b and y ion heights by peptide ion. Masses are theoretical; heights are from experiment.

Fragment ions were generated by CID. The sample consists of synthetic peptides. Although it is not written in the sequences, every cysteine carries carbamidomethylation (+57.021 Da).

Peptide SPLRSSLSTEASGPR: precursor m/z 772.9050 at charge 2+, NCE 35
272.172	41	y2
298.176	38	b3
329.193	90	y3
359.180	13	y7++
371.216	56	b7++
416.225	80	y4
454.277	241	b4
459.238	12	y9++
465.256	5	b9++
487.262	999	y5
529.777	26	b10++
541.309	53	b5
546.270	11	y11++
565.296	55	b11++
608.812	54	b12++
616.305	136	y6
624.321	165	y12++
628.341	76	b6
637.323	17	b13++
680.863	181	y13++
685.849	44	b14++
717.353	219	y7
729.389	184	y14++
741.425	400	b7
804.385	429	y8
828.457	64	b8
917.469	206	y9
929.505	94	b9
1004.501	407	y10
1058.548	907	b10
1091.533	996	y11
1129.585	257	b11
1216.617	241	b12
1247.634	12	y12
1273.638	268	b13
1360.718	7	y13
1370.691	137	b14

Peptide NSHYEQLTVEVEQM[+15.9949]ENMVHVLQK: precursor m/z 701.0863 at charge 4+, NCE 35
241.822	8	y6+++
244.166	19	y4++
285.502	9	y7+++
312.695	12	y5++
323.516	5	y8+++
339.141	9	b3
362.229	51	y6++
380.156	33	b6++
388.255	32	y3
415.542	35	y10+++
427.749	70	y7++
436.698	74	b7++
458.229	33	y11+++
487.222	266	b8++
487.324	266	y4
501.243	59	y12+++
502.204	33	b4
534.266	87	y13+++
536.757	118	b9++
549.292	25	y9++
577.280	128	y14+++
601.278	491	b10++
610.303	396	y15+++
622.810	315	y10++
624.383	110	y5
631.247	39	b5
650.812	402	b11++
681.680	44	y17+++
686.839	595	y11++
715.333	48	b12++
723.451	73	y6
724.366	22	y18+++
751.361	734	y12++
759.306	67	b6
767.380	19	y19+++
772.340	46	b19+++
800.895	730	y13++
805.363	20	b20+++
821.735	49	y20+++
843.058	76	b21+++
852.880	55	b14++
854.492	45	y7
865.416	999	y14++
867.421	44	y21+++
872.390	177	b7
896.432	8	y22+++
914.950	478	y15++
917.402	23	b15++
968.535	16	y8
973.437	107	b8
974.423	89	b16++
1022.016	33	y17++
1039.943	16	b17++
1072.506	82	b9
1089.478	8	b18++
1097.577	8	y9
1150.567	26	y19++
1201.548	17	b10
1207.541	5	b20++
1244.613	8	y10
1557.718	11	b13

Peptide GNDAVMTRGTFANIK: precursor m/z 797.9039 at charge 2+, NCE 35
260.197	31	y2
287.099	43	b3
358.136	50	b4
374.240	66	y3
423.200	7	b8++
445.277	64	y4
457.204	35	b5
502.235	26	b10++
504.285	11	y9++
569.805	66	y10++
575.769	27	b11++
588.245	36	b6
592.345	82	y5
611.288	59	b12++
619.340	69	y11++
654.858	999	y12++
668.309	79	b13++
689.292	28	b7
693.393	48	y6
712.372	129	y13++
724.851	140	b14++
750.414	100	y7
769.393	42	y14++
845.393	113	b8
902.415	48	b9
906.516	107	y8
1003.463	142	b10
1007.563	222	y9
1138.604	235	y10
1150.531	174	b11
1221.568	250	b12
1237.672	71	y11
1308.709	161	y12
1335.611	292	b13
1423.736	10	y13
1448.695	278	b14

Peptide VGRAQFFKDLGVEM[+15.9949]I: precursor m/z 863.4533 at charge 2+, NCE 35
279.137	113	y2
313.198	27	b3
384.235	32	b4
408.180	123	y3
467.767	36	b8++
507.248	42	y4
512.294	249	b5
525.280	21	b9++
534.276	30	y9++
564.270	117	y5
581.822	36	b10++
607.810	21	y10++
610.333	21	b11++
659.362	459	b6
659.867	459	b12++
671.839	26	y11++
677.354	356	y6
707.358	35	y12++
724.388	594	b13++
785.408	71	y13++
792.381	202	y7
797.906	541	b14++
806.431	990	b7
813.919	127	y14++
920.476	256	y8
934.526	951	b8
1049.553	999	b9
1067.544	176	y9
1162.637	603	b10
1214.613	97	y10
1219.658	223	b11
1318.727	636	b12
1342.671	21	y11
1413.708	67	y12
1447.769	207	b13

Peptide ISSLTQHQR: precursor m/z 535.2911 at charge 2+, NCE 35
175.119	124	y1
201.123	92	b2
288.155	63	b3
303.178	248	y2
335.175	136	y5++
384.206	45	b7++
401.239	102	b4
435.233	999	y7++
440.236	573	y3
448.235	95	b8++
478.749	967	y8++
502.287	512	b5
568.295	490	y4
630.346	156	b6
669.343	919	y5
767.405	152	b7
782.427	156	y6
869.459	309	y7
895.463	173	b8
956.491	214	y8

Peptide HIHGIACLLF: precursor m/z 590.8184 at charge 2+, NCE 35
166.086	1	y1
251.150	5	b2
279.170	35	y2
315.180	2	b6++
388.209	5	b3
392.254	11	y3
395.195	42	b7++
445.231	4	b4
451.737	482	b8++
508.279	999	b9++
552.285	19	y4
558.315	47	b5
623.322	14	y5
629.352	28	b6
736.406	2	y6
789.382	32	b7
793.428	9	y7
902.466	127	b8
930.487	10	y8
1015.551	19	b9
1043.571	3	y9

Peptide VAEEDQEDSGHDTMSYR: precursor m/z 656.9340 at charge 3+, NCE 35
213.111	2	y3++
278.631	3	y4++
300.155	34	b3
329.155	15	y5++
338.182	9	y2
425.214	21	y3
429.198	30	b4
455.198	12	y7++
483.709	15	y8++
527.225	122	y9++
544.225	42	b5
556.255	31	y4
584.738	94	y10++
599.236	24	b11++
649.259	187	y11++
656.750	2	b12++
657.302	2	y5
672.284	6	b6
707.274	14	b13++
713.289	81	y12++
770.802	253	y13++
772.329	88	y6
801.326	10	b7
816.310	10	b15++
835.323	350	y14++
897.842	5	b16++
899.845	999	y15++
909.388	7	y7
916.353	26	b8
935.363	303	y16++
966.410	5	y8
1003.385	5	b9
1053.442	18	y9
1060.406	1	b10
1168.469	7	y10
1197.465	4	b11
1297.511	2	y11
1540.597	1	y13

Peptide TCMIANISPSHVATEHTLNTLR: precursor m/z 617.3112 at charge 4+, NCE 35
175.119	3	y1
195.129	3	y3++
252.150	2	y4++
262.086	138	b2
288.203	18	y2
328.514	7	y8+++
359.216	5	y6++
362.196	1	y9+++
389.251	11	y3
393.126	83	b3
418.898	8	y11+++
427.746	26	y7++
464.585	15	y12+++
492.267	8	y8++
503.294	31	y4
506.210	62	b4
525.946	187	y14+++
554.957	203	y15+++
577.247	31	b5
578.309	38	y10++
583.940	62	b16+++
592.651	171	y16+++
627.844	21	y11++
630.666	49	y17+++
654.345	540	y18+++
655.317	37	b18+++
656.313	15	b12++
691.290	44	b6
692.039	477	y19+++
693.331	31	b19+++
696.373	38	y12++
717.425	33	y6
735.720	999	y20+++
739.889	33	y13++
742.355	15	b14++
764.709	14	b21+++
788.416	422	y14++
804.374	56	b7
806.877	12	b15++
831.932	384	y15++
854.484	13	y7
875.406	26	b16++
888.474	80	y16++
891.406	19	b8
945.495	70	y17++
981.014	119	y18++
983.527	5	y8
988.459	2	b9
1037.556	13	y19++
1039.493	1	b19++
1075.491	2	b10
1084.575	4	y9
1090.017	1	b20++
1146.559	1	b21++
1155.612	6	y10
1254.680	2	y11
1478.771	1	y13
1612.746	1	b15

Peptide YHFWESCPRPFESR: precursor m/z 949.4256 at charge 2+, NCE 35
301.130	585	b2
448.198	486	b3
505.695	25	b7++
538.262	31	y4
632.272	33	b9++
634.277	188	b4
635.315	759	y5
754.332	49	b11++
763.320	909	b5
791.416	26	y6
799.364	482	y12++
818.854	132	b12++
862.370	88	b13++
867.894	223	y13++
888.469	293	y7
1010.383	131	b7
1048.499	90	y8
1135.531	475	y9
1263.536	535	b9
1264.574	391	y10
1450.653	73	y11
1507.658	46	b11
1597.722	65	y12
1636.700	999	b12
1723.732	185	b13